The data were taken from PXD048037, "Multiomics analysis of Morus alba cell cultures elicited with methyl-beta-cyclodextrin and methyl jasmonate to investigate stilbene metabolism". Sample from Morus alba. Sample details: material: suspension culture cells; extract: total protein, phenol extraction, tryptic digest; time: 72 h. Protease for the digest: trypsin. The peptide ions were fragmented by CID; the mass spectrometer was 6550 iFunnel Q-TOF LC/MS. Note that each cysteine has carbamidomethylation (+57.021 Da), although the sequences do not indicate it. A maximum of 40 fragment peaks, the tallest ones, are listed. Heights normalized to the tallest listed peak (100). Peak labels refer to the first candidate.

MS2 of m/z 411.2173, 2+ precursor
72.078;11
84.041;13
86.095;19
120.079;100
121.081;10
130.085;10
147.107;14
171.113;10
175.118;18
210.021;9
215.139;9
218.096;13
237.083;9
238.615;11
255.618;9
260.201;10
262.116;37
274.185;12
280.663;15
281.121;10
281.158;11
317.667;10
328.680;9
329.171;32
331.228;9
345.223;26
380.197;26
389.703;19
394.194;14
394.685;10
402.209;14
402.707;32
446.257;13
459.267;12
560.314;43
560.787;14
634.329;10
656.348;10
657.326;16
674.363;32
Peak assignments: 72.078 is immonium V, 120.079 is immonium F, 121.081 is immonium F isotope, 171.113 is internal AV, 175.118 is y1+, 262.116 is b2+, 274.185 is y2+, 280.663 is y5++, 328.680 is y6-H2O++, 329.171 is y6-NH3++, 345.223 is y3+, 402.209 is precursor-H2O++, 402.707 is precursor-NH3++, 459.267 is y4+, 560.314 is y5+, 656.348 is y6-H2O+, 657.326 is y6-NH3+, 674.363 is y6+
Match: FNTNAVR, probability 0.99
Molecular formula: C35H56N12O11; Error: +1.1 ppm; Share of listed intensity explained: 62%; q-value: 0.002; Protein: SHSP domain-containing protein (L484_001270, W9T1J8); Protein positions: 38-44; Specificity: one end was not made by the enzyme